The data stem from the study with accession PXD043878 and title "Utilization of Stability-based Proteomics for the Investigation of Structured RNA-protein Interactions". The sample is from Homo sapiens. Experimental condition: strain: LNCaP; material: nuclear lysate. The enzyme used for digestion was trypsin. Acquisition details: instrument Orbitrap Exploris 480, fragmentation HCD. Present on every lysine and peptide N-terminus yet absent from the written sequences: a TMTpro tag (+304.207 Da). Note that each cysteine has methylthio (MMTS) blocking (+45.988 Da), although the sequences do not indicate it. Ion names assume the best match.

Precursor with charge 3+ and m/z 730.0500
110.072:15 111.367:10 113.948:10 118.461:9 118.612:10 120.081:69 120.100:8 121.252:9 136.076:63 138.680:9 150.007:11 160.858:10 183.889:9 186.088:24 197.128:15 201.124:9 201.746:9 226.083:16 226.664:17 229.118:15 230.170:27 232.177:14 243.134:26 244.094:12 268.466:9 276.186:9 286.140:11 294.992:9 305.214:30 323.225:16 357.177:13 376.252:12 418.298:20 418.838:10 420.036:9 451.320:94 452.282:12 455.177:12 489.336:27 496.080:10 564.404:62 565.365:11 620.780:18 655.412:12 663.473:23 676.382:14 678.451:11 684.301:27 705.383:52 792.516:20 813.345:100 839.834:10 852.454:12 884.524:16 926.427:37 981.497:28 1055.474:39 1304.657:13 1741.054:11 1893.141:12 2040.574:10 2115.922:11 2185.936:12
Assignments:
| m/z | ion |
|---|---|
| 451.320 | y1 +K |
| 564.404 | y2 +L |
| 663.473 | y3 +V |
| 792.516 | y4 +E |
| 684.301 | b3 +CTE |
| 813.345 | b4 +E |
| 926.427 | b5 +L |
| 1055.474 | b6 +E |
| 286.140 | internal GVE |
| 357.177 | internal LEN |
| 305.214 | tag ion |
Top candidate: CTEELENAGVEVLK (99%)
PTMs: only the fixed ones
Monoisotopic mass: 2187.1412 Da
Mass error: -6.0 ppm
Protein match: Glutathione reductase, mitochondrial (GSR, P00390)
Taxon: Homo sapiens
Measured neutral mass: 2187.128 Da
Termini: one end was not made by the enzyme
Stretches of unproven order: C1-E3, N7-V10